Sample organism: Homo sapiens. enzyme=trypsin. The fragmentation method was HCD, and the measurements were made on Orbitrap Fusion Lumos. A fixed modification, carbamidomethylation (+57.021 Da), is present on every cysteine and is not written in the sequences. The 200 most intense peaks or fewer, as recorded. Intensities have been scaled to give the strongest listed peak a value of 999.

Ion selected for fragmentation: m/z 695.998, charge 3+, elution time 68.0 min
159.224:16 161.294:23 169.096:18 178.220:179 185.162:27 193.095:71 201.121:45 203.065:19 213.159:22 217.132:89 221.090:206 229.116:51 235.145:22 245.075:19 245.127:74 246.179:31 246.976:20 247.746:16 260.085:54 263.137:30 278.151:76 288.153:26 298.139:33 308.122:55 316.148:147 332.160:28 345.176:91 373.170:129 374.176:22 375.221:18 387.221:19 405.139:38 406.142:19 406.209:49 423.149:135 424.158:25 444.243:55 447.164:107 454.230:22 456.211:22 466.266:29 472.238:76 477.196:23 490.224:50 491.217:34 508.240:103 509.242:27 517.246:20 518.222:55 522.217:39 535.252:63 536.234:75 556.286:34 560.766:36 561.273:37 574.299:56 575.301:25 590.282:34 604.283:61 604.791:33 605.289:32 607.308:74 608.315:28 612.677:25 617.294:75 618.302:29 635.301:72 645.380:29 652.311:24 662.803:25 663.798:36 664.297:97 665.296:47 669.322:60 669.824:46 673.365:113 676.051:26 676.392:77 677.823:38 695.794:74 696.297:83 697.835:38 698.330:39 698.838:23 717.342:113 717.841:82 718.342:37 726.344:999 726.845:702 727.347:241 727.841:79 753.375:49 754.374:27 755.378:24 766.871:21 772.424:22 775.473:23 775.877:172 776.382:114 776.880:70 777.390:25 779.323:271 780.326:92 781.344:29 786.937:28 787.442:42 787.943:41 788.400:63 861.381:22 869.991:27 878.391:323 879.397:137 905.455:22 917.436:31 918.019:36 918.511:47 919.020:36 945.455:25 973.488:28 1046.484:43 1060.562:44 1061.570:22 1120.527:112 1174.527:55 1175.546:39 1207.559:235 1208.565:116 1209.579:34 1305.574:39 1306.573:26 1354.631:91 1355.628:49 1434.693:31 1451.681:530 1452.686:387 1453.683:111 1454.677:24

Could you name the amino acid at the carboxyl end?
Lysine, K.

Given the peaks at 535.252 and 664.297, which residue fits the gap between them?
Difference 129.045, in line with glutamate (E) (residue mass 129.043).

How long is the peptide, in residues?
Residues: 17.

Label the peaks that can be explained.
y2+ 278.151
y3+ 406.209
y4+ 535.252
y5+ 664.297
y6+ 779.323
y7+ 878.391
y8+ 1120.527
y8++ 560.766
y9+ 1207.559
y9++ 604.283
y10+ 1354.631
y10++ 677.823
y11+ 1451.681
y11++ 726.344
y12++ 775.877
b2+ 221.090
b3+ 308.122
b4+ 423.149
b5+ 536.234
b6+ 635.301
y4-H2O+ 517.246
y11-H2O++ 717.342
y12-H2O++ 766.871
b4-H2O+ 405.139
b5-H2O+ 518.222
b6-H2O+ 617.294
a2+ 193.095
a5+ 508.240
a6+ 607.308
int(IV-CO) 185.162
int(DI-CO) 201.121
int(SD) 203.065
int(IV) 213.159
int(PF-CO) 217.132
int(DI) 229.116
int(DE) 245.075
int(PF) 245.127
int(GSD) 260.085
int(SDI-H2O) 298.139
int(SDI) 316.148
int(PFS) 332.160
int(GSDI) 373.170
int(PFSK(gg)) 574.299
int(PFSK(gg)V) 673.365
int(GSDI) M+1 374.176
b4-H2O+ M+1 406.142
a5+ M+1 509.242
y8++ M+1 561.273
int(PFSK(gg)) M+1 575.301
a6+ M+1 608.315
b6-H2O+ M+1 618.302
y5+ M+1 665.296
y11-H2O++ M+1 717.841
y11-H2O++ M+2 718.342
y11++ M+1 726.845
y11++ M+2 727.347
y12++ M+1 776.382
y12++ M+2 776.880
y6+ M+1 780.326
y7+ M+1 879.397
y9+ M+1 1208.565
y10+ M+1 1355.628
y11+ M+1 1452.686
y11+ M+2 1453.683
y11+ M+3 1454.677

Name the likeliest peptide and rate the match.
YGSDIVPFSK(gg)VDEEQMK, 99%

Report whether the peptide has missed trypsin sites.
None.

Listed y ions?
y2, y3, y4, y5, y6, y7, y8, y9, y10, y11 and y12.